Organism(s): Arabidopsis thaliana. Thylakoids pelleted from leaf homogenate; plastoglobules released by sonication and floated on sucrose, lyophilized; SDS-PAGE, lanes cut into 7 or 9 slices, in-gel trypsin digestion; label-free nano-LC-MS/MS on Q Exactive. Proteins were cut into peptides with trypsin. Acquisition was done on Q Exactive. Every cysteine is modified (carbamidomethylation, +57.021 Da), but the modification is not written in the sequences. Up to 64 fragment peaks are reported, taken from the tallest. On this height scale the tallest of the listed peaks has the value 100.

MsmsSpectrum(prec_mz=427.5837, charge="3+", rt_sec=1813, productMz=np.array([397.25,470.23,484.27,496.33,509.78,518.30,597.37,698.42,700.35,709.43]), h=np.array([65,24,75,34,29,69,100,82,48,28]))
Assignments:
* 397.25 = y3
* 496.33 = y4
* 597.37 = y5
* 698.42 = y6
* 470.23 = b4
* 518.30 = y9-18^2
Putative peptide: NIQNLTTVLHK
ID confidence: secure, 99%
Not ruled out: nothing close
Monoisotopic mass: 1279.7248 Da; Bond coverage: 5 of 10